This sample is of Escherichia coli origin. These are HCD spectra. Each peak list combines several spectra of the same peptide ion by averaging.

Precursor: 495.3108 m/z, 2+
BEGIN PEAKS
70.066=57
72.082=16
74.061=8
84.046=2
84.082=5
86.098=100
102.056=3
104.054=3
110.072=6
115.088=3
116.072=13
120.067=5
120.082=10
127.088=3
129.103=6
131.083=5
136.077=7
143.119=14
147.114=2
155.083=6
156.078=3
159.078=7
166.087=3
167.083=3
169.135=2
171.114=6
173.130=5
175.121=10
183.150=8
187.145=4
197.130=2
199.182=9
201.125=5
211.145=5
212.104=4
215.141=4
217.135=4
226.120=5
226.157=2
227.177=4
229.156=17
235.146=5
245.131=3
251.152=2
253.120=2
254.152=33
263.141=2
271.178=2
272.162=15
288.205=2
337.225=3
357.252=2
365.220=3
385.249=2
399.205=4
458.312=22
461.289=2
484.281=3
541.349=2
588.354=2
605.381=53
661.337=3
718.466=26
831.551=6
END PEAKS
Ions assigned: 175.12 -> y1 +R, 288.21 -> y2 +L, 458.31 -> y4 +GL, 605.38 -> y5 +F, 718.47 -> y6 +L, 831.55 -> y7 +L, 159.08 -> b2 +AS, 272.16 -> b3 +L, 385.25 -> b4 +L, 271.18 -> y2-NH3, 588.35 -> y5-NH3, 254.15 -> b3-H2O, 131.08 -> a2, 357.25 -> a4, 143.12 -> int GL-CO, 171.11 -> int GL, 173.13 -> int SL-CO, 199.18 -> int LL-CO, 201.13 -> int SL, 227.18 -> int LL, 86.10 -> Imm-L/I, 120.08 -> Imm-F
What it could be:
#1 ASLLFGLLR | almost certain, 99%
Modifications: none | Formula: C47H80N12O11 | Monoisotopic mass: 988.6070 Da | Order not fixed by the main ion series: A1-S2, G6-L7